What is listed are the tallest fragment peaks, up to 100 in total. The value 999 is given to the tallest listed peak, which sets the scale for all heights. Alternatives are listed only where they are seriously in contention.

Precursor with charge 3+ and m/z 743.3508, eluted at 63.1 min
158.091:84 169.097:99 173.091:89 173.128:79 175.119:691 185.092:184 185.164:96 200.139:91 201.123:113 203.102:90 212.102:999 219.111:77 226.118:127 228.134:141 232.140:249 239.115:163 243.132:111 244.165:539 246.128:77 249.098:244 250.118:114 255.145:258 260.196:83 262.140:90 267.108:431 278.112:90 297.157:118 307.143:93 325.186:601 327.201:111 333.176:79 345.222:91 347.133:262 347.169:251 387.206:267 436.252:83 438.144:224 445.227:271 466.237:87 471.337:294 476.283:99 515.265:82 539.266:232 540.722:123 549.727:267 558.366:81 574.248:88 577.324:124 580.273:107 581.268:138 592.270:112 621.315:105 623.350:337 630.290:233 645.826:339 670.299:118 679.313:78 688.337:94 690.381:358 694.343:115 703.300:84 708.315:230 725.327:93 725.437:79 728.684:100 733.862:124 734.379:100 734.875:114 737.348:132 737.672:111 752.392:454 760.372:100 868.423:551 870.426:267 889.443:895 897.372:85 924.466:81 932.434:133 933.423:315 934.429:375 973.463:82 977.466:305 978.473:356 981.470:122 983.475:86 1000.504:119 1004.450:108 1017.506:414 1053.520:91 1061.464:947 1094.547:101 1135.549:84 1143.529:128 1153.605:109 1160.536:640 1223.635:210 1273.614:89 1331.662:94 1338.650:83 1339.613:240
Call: HENNTK(cm)DNSIQHEFSLTR
Reliability: fair, 70%
Next best: something unlisted [speculative, 30%]
Measured neutral mass: 2227.031 Da
What each peak is: 158.091 is y1-NH3; 175.119 is y1; 239.115 is a2; 249.098 is b2-H2O; 267.108 is b2; 445.227 is y7++; 466.237 is int SIQH; 476.283 is y4; 540.722 is b9-H2O++; 549.727 is b9++; 623.350 is y5; 670.299 is b11++; 734.379 is y6-H2O; 737.348 is precursor-H2O+++; 737.672 is precursor-NH3+++; 752.392 is y6; 889.443 is y7; 897.372 is b7; 981.470 is y16++; 1017.506 is y8; 1331.662 is y11

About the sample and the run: Organism of origin: Mus musculus. Cleavage enzyme: trypsin. Note that the data were acquired on Q Exactive Plus with HCD fragmentation.